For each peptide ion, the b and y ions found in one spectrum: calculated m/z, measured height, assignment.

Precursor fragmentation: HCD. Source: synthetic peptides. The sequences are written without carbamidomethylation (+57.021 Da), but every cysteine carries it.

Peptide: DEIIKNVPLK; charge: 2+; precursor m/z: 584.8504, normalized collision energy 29
[147.113, 10] <y1>
[245.077, 100] <b2>
[358.161, 49] <b3>
[406.274, 7] <y7^2>
[462.816, 31] <y8^2>
[471.245, 15] <b4>
[527.337, 5] <y9^2>
[698.456, 71] <y6>
[811.540, 87] <y7>
[924.624, 28] <y8>

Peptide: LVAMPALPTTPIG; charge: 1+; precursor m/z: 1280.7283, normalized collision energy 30
[189.123, 2] <y2>
[213.160, 14] <b2>
[284.197, 59] <b3>
[286.176, 77] <y3>
[387.224, 24] <y4>
[415.237, 16] <b4>
[512.290, 9] <b5>
[583.327, 37] <b6>
[585.324, 100] <y6>
[696.411, 28] <b7>
[698.408, 21] <y7>
[793.464, 4] <b8>
[866.498, 23] <y9>
[995.559, 4] <b10>
[997.539, 4] <y10>

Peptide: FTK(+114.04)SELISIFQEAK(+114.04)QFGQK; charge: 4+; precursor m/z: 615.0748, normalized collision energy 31
[147.113, 17] <y1>
[249.123, 5] <b2>
[275.171, 5] <y2>
[332.193, 18] <y3>
[410.714, 10] <b6^2>
[460.751, 5] <y7^2>
[479.261, 18] <y4>
[525.272, 5] <y8^2>
[589.302, 18] <y9^2>
[607.320, 16] <y5>
[627.335, 10] <y15^3>
[662.836, 92] <y10^2>
[707.336, 21] <b5>
[719.378, 26] <y11^2>
[762.894, 100] <y12^2>
[819.436, 23] <y13^2>
[820.420, 93] <b6>
[849.458, 17] <y6>
[920.495, 22] <y7>
[933.504, 5] <b7>
[1020.536, 6] <b8>
[1049.537, 29] <y8>
[1177.596, 10] <y9>
[1324.664, 10] <y10>

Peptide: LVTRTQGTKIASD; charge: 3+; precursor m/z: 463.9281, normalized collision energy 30
[134.045, 8] <y1>
[213.160, 10] <b2>
[221.077, 8] <y2>
[292.114, 3] <y3>
[405.198, 1] <y4>
[493.293, 6] <b9^2>
[533.293, 2] <y5>
[538.788, 3] <y10^2>
[589.312, 100] <y11^2>
[638.846, 38] <y12^2>
[691.362, 2] <y7>
[985.579, 1] <b9>

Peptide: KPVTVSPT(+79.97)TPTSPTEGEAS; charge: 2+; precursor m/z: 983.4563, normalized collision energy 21
[363.151, 7] <y4>
[492.194, 7] <y5>
[525.340, 28] <b5>
[612.372, 31] <b6>
[690.294, 61] <y7>
[777.326, 14] <y8>
[802.384, 27] <b15^2>
[878.374, 6] <y9>
[895.416, 77] <b17^2>
[930.935, 100] <b18^2>
[975.427, 45] <y10>
[991.486, 8] <b9>
[1189.586, 8] <b11>
[1276.618, 31] <b12>
[1354.541, 19] <y13>
[1441.573, 17] <y14>
[1603.761, 6] <b15>

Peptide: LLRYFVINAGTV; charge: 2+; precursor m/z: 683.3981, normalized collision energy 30
[118.086, 17] <y1>
[219.134, 75] <y2>
[227.175, 4] <b2>
[276.155, 18] <y3>
[347.193, 6] <y4>
[383.277, 16] <b3>
[396.742, 9] <b6^2>
[453.284, 8] <b7^2>
[461.235, 10] <y5>
[510.305, 38] <b8^2>
[545.824, 30] <b9^2>
[574.320, 12] <y6>
[624.859, 12] <b11^2>
[673.388, 1] <y7>
[693.408, 27] <b5>
[792.477, 93] <b6>
[905.561, 100] <b7>
[1019.604, 68] <b8>
[1090.641, 48] <b9>
[1139.621, 4] <y10>
[1147.662, 56] <b10>
[1248.710, 7] <b11>

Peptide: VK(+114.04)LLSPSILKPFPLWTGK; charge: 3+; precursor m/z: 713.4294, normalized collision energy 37
[147.113, 41] <y1>
[204.134, 34] <y2>
[305.182, 41] <y3>
[342.214, 10] <b2>
[351.203, 4] <y6^2>
[455.298, 13] <b3>
[491.261, 27] <y4>
[568.382, 9] <b4>
[604.345, 5] <y5>
[655.414, 13] <b5>
[693.911, 6] <y12^2>
[701.398, 92] <y6>
[742.437, 18] <y13^2>
[785.953, 11] <y14^2>
[839.499, 16] <b7>
[842.495, 4] <y15^2>
[848.466, 14] <y7>
[899.037, 7] <y16^2>
[945.519, 100] <y8>
[952.583, 9] <b8>
[1073.614, 26] <y9>
[1186.698, 16] <y10>
[1386.814, 8] <y12>
[1483.867, 7] <y13>

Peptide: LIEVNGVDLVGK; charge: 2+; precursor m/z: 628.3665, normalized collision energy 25
[147.113, 2] <y1>
[204.134, 23] <y2>
[227.175, 77] <b2>
[303.203, 7] <y3>
[356.218, 47] <b3>
[401.227, 2] <y8^2>
[416.287, 5] <y4>
[455.286, 11] <b4>
[515.282, 7] <y10^2>
[531.314, 14] <y5>
[569.329, 3] <b5>
[571.824, 7] <y11^2>
[630.382, 5] <y6>
[687.404, 23] <y7>
[725.419, 1] <b7>
[801.446, 51] <y8>
[840.446, 2] <b8>
[900.515, 40] <y9>
[953.530, 2] <b9>
[1029.557, 100] <y10>
[1052.599, 2] <b10>
[1142.642, 3] <y11>

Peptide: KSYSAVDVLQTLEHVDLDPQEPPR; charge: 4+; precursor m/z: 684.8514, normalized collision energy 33
[175.119, 23] <y1>
[185.116, 7] <y3^2>
[216.134, 2] <b2>
[272.172, 8] <y2>
[313.666, 2] <y5^2>
[318.671, 2] <b6^2>
[362.193, 70] <y6^2>
[369.224, 100] <y3>
[376.185, 6] <b7^2>
[379.198, 3] <b3>
[419.706, 3] <y7^2>
[425.719, 4] <b8^2>
[466.230, 3] <b4>
[482.261, 2] <b9^2>
[498.267, 40] <y4>
[537.267, 17] <b5>
[626.326, 23] <y5>
[636.335, 14] <b6>
[651.826, 8] <y11^2>
[716.347, 3] <y12^2>
[723.378, 75] <y6>
[751.362, 53] <b7>
[772.889, 5] <y13^2>
[786.407, 11] <b14^2>
[822.411, 10] <b22^3>
[823.413, 18] <y14^2>
[835.941, 7] <b15^2>
[838.405, 8] <y7>
[850.430, 42] <b8>
[887.442, 8] <y15^2>
[893.455, 16] <b16^2>
[943.984, 5] <y16^2>
[951.489, 4] <y8>
[963.515, 10] <b9>
[1007.510, 27] <b18^2>
[1066.516, 12] <y9>
[1165.585, 10] <y10>

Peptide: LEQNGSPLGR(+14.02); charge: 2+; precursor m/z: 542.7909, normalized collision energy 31
[189.135, 9] <y1>
[243.134, 32] <b2>
[246.156, 20] <y2>
[359.240, 5] <y3>
[371.193, 10] <b3>
[421.728, 10] <y8^2>
[456.293, 100] <y4>
[485.235, 3] <b4>
[543.325, 33] <y5>
[600.346, 63] <y6>
[714.389, 75] <y7>
[842.448, 49] <y8>
[971.490, 7] <y9>

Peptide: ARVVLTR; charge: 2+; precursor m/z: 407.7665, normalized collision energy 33
[175.119, 100] <y1>
[228.146, 19] <b2>
[276.167, 12] <y2>
[327.214, 7] <b3>
[372.248, 7] <y6^2>
[389.251, 31] <y3>
[426.282, 27] <b4>
[488.319, 52] <y4>
[539.366, 40] <b5>
[587.388, 88] <y5>
[640.414, 20] <b6>

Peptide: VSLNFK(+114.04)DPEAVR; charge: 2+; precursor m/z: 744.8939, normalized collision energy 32
[175.119, 16] <y1>
[187.108, 9] <b2>
[274.187, 5] <y2>
[345.224, 8] <y3>
[414.235, 4] <b4>
[464.746, 4] <y7^2>
[538.280, 13] <y8^2>
[571.320, 100] <y5>
[595.302, 11] <y9^2>
[651.844, 5] <y10^2>
[686.347, 43] <y6>
[695.360, 5] <y11^2>
[803.441, 3] <b6>
[918.468, 3] <b7>
[928.485, 31] <y7>
[1075.553, 30] <y8>
[1189.596, 26] <y9>
[1302.680, 5] <y10>